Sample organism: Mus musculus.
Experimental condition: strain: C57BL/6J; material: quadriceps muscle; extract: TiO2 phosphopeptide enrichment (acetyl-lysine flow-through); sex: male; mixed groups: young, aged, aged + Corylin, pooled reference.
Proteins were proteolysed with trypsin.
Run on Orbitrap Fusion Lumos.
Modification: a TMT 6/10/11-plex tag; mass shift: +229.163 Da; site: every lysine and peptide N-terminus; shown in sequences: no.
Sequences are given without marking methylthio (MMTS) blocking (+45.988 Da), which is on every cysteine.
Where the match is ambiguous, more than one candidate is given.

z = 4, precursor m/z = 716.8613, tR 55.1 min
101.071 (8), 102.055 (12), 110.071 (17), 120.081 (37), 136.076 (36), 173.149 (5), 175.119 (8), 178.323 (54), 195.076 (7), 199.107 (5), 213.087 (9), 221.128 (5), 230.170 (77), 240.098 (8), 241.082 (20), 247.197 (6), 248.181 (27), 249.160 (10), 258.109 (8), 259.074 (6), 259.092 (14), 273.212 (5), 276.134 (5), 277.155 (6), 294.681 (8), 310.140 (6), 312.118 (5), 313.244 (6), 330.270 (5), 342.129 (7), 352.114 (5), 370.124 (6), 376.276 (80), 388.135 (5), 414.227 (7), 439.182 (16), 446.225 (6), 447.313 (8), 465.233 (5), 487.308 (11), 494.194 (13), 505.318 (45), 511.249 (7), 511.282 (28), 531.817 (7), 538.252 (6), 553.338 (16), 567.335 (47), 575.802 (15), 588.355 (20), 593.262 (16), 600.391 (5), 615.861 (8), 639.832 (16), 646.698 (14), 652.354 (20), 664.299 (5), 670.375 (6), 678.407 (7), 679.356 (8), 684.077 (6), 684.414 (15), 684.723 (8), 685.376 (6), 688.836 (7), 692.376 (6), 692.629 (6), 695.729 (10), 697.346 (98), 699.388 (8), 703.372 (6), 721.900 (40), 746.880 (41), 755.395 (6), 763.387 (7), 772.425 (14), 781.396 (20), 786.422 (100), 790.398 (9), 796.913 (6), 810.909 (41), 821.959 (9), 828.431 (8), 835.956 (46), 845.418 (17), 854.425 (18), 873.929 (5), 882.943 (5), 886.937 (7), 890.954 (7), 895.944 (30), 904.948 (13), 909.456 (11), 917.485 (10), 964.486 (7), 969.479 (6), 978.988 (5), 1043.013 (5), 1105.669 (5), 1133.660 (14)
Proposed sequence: CDVAKEQDVQSTFQEM[Oxidation]EK
Confidence: firm
Alternative assignments: none close
Modifications: oxidation on M16
Calculated monoisotopic mass: 2863.4011 Da
Cleavages seen: 16 of 17
From protein: 3-oxoacyl-[acyl-carrier-protein] reductase (Cbr4, Q91VT4)
Protein's organism: Mus musculus
Neutral mass: 2863.416 Da
Assignments: 101.071 Q immonium; 102.055 E immonium; 120.081 F immonium; 230.170 tag ion; 376.276 y1; 446.225 y5-H2O++; 487.308 y2-H2O; 494.194 b2; 505.318 y2; 511.282 b5++; 575.802 b6++; 588.355 y3-CH4SO; 593.262 b3; 639.832 b7++; 652.354 y3; 664.299 b4; 688.836 b8-NH3++; 697.346 b8++; 746.880 b9++; 763.387 y4-H2O; 781.396 y4; 810.909 b10++; 845.418 b11-H2O++; 854.425 b11++; 895.944 b12-H2O++; 904.948 b12++; 909.456 y5; 969.479 b13-H2O++